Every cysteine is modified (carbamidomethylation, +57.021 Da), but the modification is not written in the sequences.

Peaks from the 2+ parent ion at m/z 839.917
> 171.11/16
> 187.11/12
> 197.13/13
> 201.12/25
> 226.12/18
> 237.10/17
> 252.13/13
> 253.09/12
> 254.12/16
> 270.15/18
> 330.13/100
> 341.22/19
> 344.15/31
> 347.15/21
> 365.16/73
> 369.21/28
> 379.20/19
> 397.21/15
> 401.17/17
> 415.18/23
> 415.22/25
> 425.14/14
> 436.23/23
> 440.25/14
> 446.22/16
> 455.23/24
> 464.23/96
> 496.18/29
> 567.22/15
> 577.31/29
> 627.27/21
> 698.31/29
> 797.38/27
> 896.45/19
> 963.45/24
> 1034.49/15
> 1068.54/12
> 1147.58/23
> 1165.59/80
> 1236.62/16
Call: VDDIAPTAVVAGDHDAL
Chance of being right: 0.99
Mods: none; Chemical formula: C72H115N19O27; Intensity explained: 50%; Backbone bonds with an ion: 9 of 16; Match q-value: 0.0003; Protein match: Nuclear pore complex protein Nup98-Nup96 (npp-10, G5EEH9); Location: 1544-1560; Taxon: Caenorhabditis elegans; Measured neutral mass: 1677.819 Da; Residues the ladder does not order: V1-D3, T7-A8, G12-D13, H14-L17
Explained peaks: {"a(2)": 187.11, "internal APT-H2O": 252.13, "internal APT": 270.15, "b(3)": 330.13, "internal AVVA": 341.22, "internal DDI": 344.15, "internal PTAV": 369.21, "internal DIAP": 397.21, "internal DDIA": 415.18, "internal GDHD": 425.14, "y(4)": 455.23, "y(6)": 627.27, "y(7)": 698.31, "y(8)": 797.38, "y(9)": 896.45, "y(11)": 1068.54, "y(12)-H2O": 1147.58, "y(12)": 1165.59, "y(13)": 1236.62}

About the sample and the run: Organism of origin: Caenorhabditis elegans. Meiotic nuclei isolated from young adults; anti-HA immunoprecipitation of SYP-4::HA, SDS-PAGE, in-gel trypsin or chymotrypsin digestion; nanoLC C18 (HSS T3) coupled to Orbitrap Fusion Lumos, positive mode, data-dependent MS/MS; Mascot search with phospho (STY). The peptides result from digestion with chymotrypsin.